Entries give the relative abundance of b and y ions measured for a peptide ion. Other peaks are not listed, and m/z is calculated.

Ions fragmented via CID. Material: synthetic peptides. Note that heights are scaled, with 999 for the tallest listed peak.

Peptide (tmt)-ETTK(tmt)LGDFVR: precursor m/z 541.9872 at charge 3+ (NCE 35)
725.421; 220 [b9++]
706.388; 10 [y6+]
675.887; 180 [b8++]
633.374; 40 [y9++]
602.353; 999 [b7++]
593.304; 20 [y5+]
582.851; 20 [y8++]
516.329; 40 [b5++]
460.260; 70 [b2+]
421.256; 300 [y3+]
359.213; 20 [b1+]
175.119; 40 [y1+]

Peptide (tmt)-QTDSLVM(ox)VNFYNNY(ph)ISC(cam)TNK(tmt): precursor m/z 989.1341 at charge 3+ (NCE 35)
1846.803; 10 [y12+]
1771.852; 10 [b13+]
1657.809; 60 [b12+]
1585.692; 80 [y10+]
1543.766; 190 [b11+]
1422.629; 160 [y9+]
1380.703; 310 [b10+]
1308.586; 150 [y8+]
1304.587; 70 [y19++]
1254.063; 60 [y18++]
1233.635; 260 [b9+]
1196.549; 120 [y17++]
1194.543; 210 [y7+]
1153.033; 40 [y16++]
1119.592; 569 [b8+]
1096.491; 80 [y15++]
1046.957; 190 [y14++]
1020.523; 300 [b7+]
973.439; 519 [y13++]
951.513; 829 [y6+]
923.905; 330 [y12++]
873.488; 629 [b6+]
866.884; 280 [y11++]
838.429; 999 [y5+]
793.350; 250 [y10++]
774.419; 360 [b5+]
751.397; 300 [y4+]
711.818; 210 [y9++]
661.335; 90 [b4+]
654.796; 100 [y8++]
591.366; 210 [y3+]
574.303; 120 [b3+]
490.319; 240 [y2+]
476.260; 60 [y6++]
459.276; 40 [b2+]
376.276; 340 [y1+]
358.229; 30 [b1+]

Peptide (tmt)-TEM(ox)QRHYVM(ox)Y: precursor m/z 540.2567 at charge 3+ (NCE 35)
728.307; 60 [y5+]
719.344; 260 [b9++]
645.827; 999 [b8++]
596.293; 370 [b7++]
591.248; 20 [y4+]
580.255; 20 [y8++]
514.761; 220 [b6++]
506.737; 20 [y7++]
460.260; 40 [b2+]
446.231; 20 [b5++]
428.185; 40 [y3+]
331.218; 20 [b1+]
329.117; 190 [y2+]
182.081; 40 [y1+]

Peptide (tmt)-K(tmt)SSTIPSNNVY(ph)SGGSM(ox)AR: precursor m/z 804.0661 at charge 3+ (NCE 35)
1435.567; 240 [y13+]
1338.514; 30 [y12+]
1273.752; 30 [b8+]
1251.482; 20 [y11+]
1159.709; 20 [b7+]
1137.439; 50 [y10+]
1118.540; 60 [b17++]
1083.021; 10 [b16++]
1023.397; 80 [y9+]
1009.503; 10 [b15++]
975.624; 599 [b5+]
937.477; 30 [b13++]
924.328; 210 [y8+]
908.966; 20 [b12++]
865.450; 100 [b11++]
862.540; 100 [b4+]
825.353; 20 [y15++]
774.829; 50 [y14++]
761.492; 70 [b3+]
743.935; 430 [b10++]
718.287; 599 [y13++]
694.401; 330 [b9++]
681.298; 140 [y7+]
674.460; 50 [b2+]
637.379; 160 [b8++]
594.266; 70 [y6+]
587.428; 20 [b1+]
580.358; 90 [b7++]
569.223; 10 [y10++]
537.245; 50 [y5+]
536.842; 20 [b6++]
512.202; 40 [y9++]
488.316; 999 [b5++]
480.223; 40 [y4+]
431.774; 310 [b4++]
381.250; 90 [b3++]
337.734; 30 [b2++]
297.637; 10 [y6++]
294.218; 10 [b1++]
246.156; 20 [y2+]

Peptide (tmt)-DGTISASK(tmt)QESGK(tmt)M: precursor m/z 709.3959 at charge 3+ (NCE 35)
1623.914; 21 [y11+]
1510.830; 21 [y10+]
1475.811; 21 [b10+]
1423.798; 11 [y9+]
1352.761; 42 [y8+]
1346.768; 11 [b9+]
1265.729; 32 [y7+]
1218.709; 32 [b8+]
908.471; 326 [y6+]
891.495; 999 [y13++]
862.984; 179 [y12++]
861.452; 116 [b7+]
812.461; 452 [y11++]
810.436; 63 [b12++]
781.925; 252 [b11++]
780.412; 305 [y5+]
774.419; 158 [b6+]
755.919; 399 [y10++]
738.409; 610 [b10++]
712.403; 63 [y9++]
676.884; 473 [y8++]
673.888; 294 [b9++]
651.370; 810 [y4+]
633.368; 252 [y7++]
616.350; 273 [b4+]
609.858; 284 [b8++]
564.338; 221 [y3+]
507.316; 74 [y2+]
503.266; 294 [b3+]
402.219; 74 [b2+]
345.197; 389 [b1+]

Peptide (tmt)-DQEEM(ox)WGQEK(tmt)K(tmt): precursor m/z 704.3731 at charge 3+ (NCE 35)
1378.578; 45 [b9+]
1249.536; 34 [b8+]
1233.736; 45 [y6+]
1121.477; 22 [b7+]
1064.456; 45 [b6+]
1047.656; 123 [y5+]
990.635; 45 [y4+]
883.961; 999 [y10++]
878.376; 191 [b5+]
868.422; 157 [b10++]
862.576; 146 [y3+]
819.932; 67 [y9++]
755.410; 191 [y8++]
733.534; 180 [y2+]
731.341; 348 [b4+]
690.889; 157 [y7++]
617.371; 314 [y6++]
602.298; 314 [b3+]
524.332; 270 [y5++]
495.821; 135 [y4++]
473.256; 90 [b2+]
431.792; 112 [y3++]
376.276; 225 [y1+]
367.270; 393 [y2++]
345.197; 853 [b1+]

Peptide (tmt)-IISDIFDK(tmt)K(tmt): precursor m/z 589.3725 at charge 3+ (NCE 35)
1033.577; 350 [b7+]
995.629; 20 [y4+]
918.550; 30 [b6+]
848.561; 30 [y3+]
771.481; 70 [b5+]
733.534; 60 [y2+]
712.432; 519 [y8++]
695.921; 80 [b8++]
658.397; 629 [b4+]
655.890; 220 [y7++]
612.374; 50 [y6++]
554.860; 909 [y5++]
543.370; 40 [b3+]
498.318; 110 [y4++]
456.338; 90 [b2+]
424.784; 70 [y3++]
376.276; 80 [y1+]
367.270; 999 [y2++]
343.254; 160 [b1+]

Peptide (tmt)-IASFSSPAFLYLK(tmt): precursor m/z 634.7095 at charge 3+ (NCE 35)
1250.698; 27 [b10+]
1137.614; 41 [b9+]
990.546; 55 [b8+]
983.613; 14 [y6+]
912.576; 14 [y5+]
822.456; 68 [b6+]
765.507; 397 [y4+]
735.424; 55 [b5+]
701.403; 14 [y10++]
652.423; 534 [y3+]
648.392; 96 [b4+]
584.352; 27 [y8++]
540.836; 68 [y7++]
501.323; 41 [b3+]
492.310; 27 [y6++]
489.360; 657 [y2+]
456.791; 41 [y5++]
414.291; 55 [b2+]
383.257; 27 [y4++]
376.276; 999 [y1+]
343.254; 27 [b1+]
326.715; 14 [y3++]

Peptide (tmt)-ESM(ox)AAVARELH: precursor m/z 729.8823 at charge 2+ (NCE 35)
1303.688; 280 [b10+]
1190.604; 40 [b9+]
1100.552; 220 [y10+]
1061.561; 40 [b8+]
1013.520; 50 [y9+]
905.460; 90 [b7+]
866.484; 150 [y8+]
834.423; 160 [b6+]
795.447; 130 [y7+]
735.354; 70 [b5+]
664.317; 120 [b4+]
652.348; 999 [b10++]
625.342; 200 [y5+]
595.805; 440 [b9++]
593.280; 100 [b3+]
554.305; 90 [y4+]
550.779; 30 [y10++]
531.284; 80 [b8++]
446.245; 110 [b2+]
398.203; 40 [y3+]
359.213; 260 [b1+]
269.161; 40 [y2+]

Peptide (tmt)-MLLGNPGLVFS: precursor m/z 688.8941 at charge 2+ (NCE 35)
1124.670; 999 [b9+]
1025.602; 736 [b8+]
1016.578; 53 [y10+]
912.517; 210 [b7+]
790.409; 105 [y8+]
758.443; 999 [b5+]
644.400; 53 [b4+]
619.345; 789 [y6+]
587.379; 158 [b3+]
361.211; 53 [b1+]
352.187; 105 [y3+]
253.118; 316 [y2+]

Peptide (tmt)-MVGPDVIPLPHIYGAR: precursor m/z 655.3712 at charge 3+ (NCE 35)
1151.670; 90 [b9+]
1136.657; 30 [y10+]
1023.573; 999 [y9+]
941.533; 669 [b7+]
926.521; 60 [y8+]
895.497; 200 [b15++]
859.979; 20 [b14++]
831.468; 100 [b13++]
828.449; 729 [b6+]
813.437; 500 [y7+]
802.451; 20 [y15++]
752.917; 20 [y14++]
749.936; 40 [b12++]
729.380; 460 [b5+]
724.406; 20 [y13++]
716.384; 70 [y6+]
693.394; 60 [b11++]
675.880; 20 [y12++]
618.367; 430 [y11++]
614.353; 40 [b4+]
579.325; 100 [y5+]
568.832; 120 [y10++]
517.301; 90 [b3+]
512.290; 699 [y9++]
466.241; 90 [y4+]
460.279; 50 [b2+]
407.222; 559 [y7++]
361.211; 20 [b1+]
358.696; 50 [y6++]
303.178; 10 [y3+]

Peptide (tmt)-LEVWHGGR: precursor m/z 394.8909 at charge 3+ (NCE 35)
757.445; 310 [b4+]
612.300; 80 [y5+]
571.365; 719 [b3+]
504.777; 20 [b7++]
476.266; 30 [b6++]
472.297; 350 [b2+]
447.755; 200 [b5++]
426.221; 819 [y4+]
420.709; 10 [y7++]
356.188; 190 [y6++]
343.254; 30 [b1+]
306.654; 160 [y5++]
289.162; 999 [y3+]
232.140; 40 [y2+]
213.614; 490 [y4++]
175.119; 60 [y1+]

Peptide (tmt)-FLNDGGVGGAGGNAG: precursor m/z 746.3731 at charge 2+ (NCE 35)
1231.627; 67 [b12+]
1174.605; 133 [b11+]
1117.584; 466 [b10+]
1046.547; 133 [b9+]
1002.424; 67 [y13+]
989.525; 267 [b8+]
932.504; 999 [b7+]
888.381; 67 [y12+]
833.435; 133 [b6+]
776.414; 67 [b5+]
773.354; 67 [y11+]
719.393; 133 [b4+]
716.332; 267 [y10+]
659.311; 200 [y9+]
604.366; 67 [b3+]
560.242; 600 [y8+]
503.221; 133 [y7+]
490.323; 133 [b2+]
375.162; 133 [y5+]

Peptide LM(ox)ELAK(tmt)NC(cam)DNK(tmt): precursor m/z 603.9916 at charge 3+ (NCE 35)
1045.591; 12 [b7+]
931.548; 24 [b6+]
879.419; 277 [y5+]
848.942; 24 [y10++]
775.424; 999 [y9++]
765.376; 217 [y4+]
717.850; 60 [b10++]
710.903; 409 [y8++]
660.828; 156 [b9++]
654.361; 770 [y7++]
618.842; 614 [y6++]
574.291; 108 [b5+]
523.299; 193 [b7++]
503.253; 132 [b4+]
490.319; 325 [y2+]
466.278; 229 [b6++]
440.213; 24 [y5++]
390.169; 144 [b3+]
383.192; 60 [y4++]
376.276; 156 [y1+]
261.127; 108 [b2+]